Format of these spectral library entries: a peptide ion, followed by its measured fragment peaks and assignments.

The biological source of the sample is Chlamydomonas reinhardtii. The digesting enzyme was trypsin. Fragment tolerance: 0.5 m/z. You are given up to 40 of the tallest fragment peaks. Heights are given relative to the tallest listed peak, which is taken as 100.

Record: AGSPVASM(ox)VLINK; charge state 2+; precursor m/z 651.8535
300.2:7 311.1:32 312.1:6 367.2:17 [y6^2] 399.3:7
459.3:16 472.0:10 487.3:6 [y4] 544.5:33 [y10^2] 545.9:22
566.1:7 566.9:7 578.0:6 578.8:9 584.7:6
588.1:8 [y11^2] 621.7:8 631.3:6 634.1:13 640.1:10
642.7:35 [parent-H2O^2] 643.4:10 707.4:9 803.4:7 [y7-NH3] 804.3:14
819.7:12 820.5:8 876.2:11 877.0:6 891.5:6 [y8]
901.6:35 902.5:10 903.4:20 904.4:10 917.6:7
942.6:7 973.5:100 [y9-NH3] 974.5:77 [y9-NH3 iso1] 975.5:27 1131.5:6
Estimated confidence: very high, 99%

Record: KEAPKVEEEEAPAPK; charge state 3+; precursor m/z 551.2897
244.2:4 [y2] 412.4:4 [y4] 462.7:2 483.4:5 [y5] 499.3:68
506.6:3 513.1:5 514.0:6 518.4:4 527.0:2
528.7:3 530.7:2 532.5:3 533.5:100 535.1:3
536.3:3 538.1:3 539.2:8 540.0:7 541.9:5
543.3:2 582.0:3 612.5:5 [y6] 613.7:2 620.9:3 [b11^2]
647.2:3 662.6:8 [y12^2] 663.5:2 696.5:3 697.9:8 [y13^2]
698.6:9 704.8:2 705.5:2 741.5:4 [y7] 747.9:5
748.6:11 753.6:9 [b14^2 or y14-H2O^2] 762.6:32 [y14^2] 763.5:5 870.5:4 [y8]
Estimated confidence: high, 90%

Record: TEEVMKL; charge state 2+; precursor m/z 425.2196
129.1:3 132.1:5 [y1] 140.1:5 168.0:4 170.0:4
185.1:4 199.2:3 203.1:25 [a2] 204.1:2 213.1:2 [b2-H2O]
227.2:2 231.1:44 [b2] 232.1:4 260.2:12 [y2] 342.2:2 [b3-H2O]
359.9:24 [b6^2] 361.1:2 385.5:2 391.3:13 [y3] 392.3:2 [y3 iso1]
402.4:4 407.3:22 415.6:2 416.4:33 [parent-H2O^2] 459.2:10 [b4]
490.4:17 [y4] 491.3:5 [y4 iso1] 554.6:2 572.2:4 [b5-H2O] 590.3:15 [b5]
591.2:4 [b5 iso1] 601.4:3 [y5-H2O] 619.4:100 [y5] 620.3:33 [y5 iso1] 621.1:2
622.4:6 623.3:3 718.4:15 [b6] 719.3:5 [b6 iso1] 748.5:2 [y6]
Estimated confidence: very high, 99%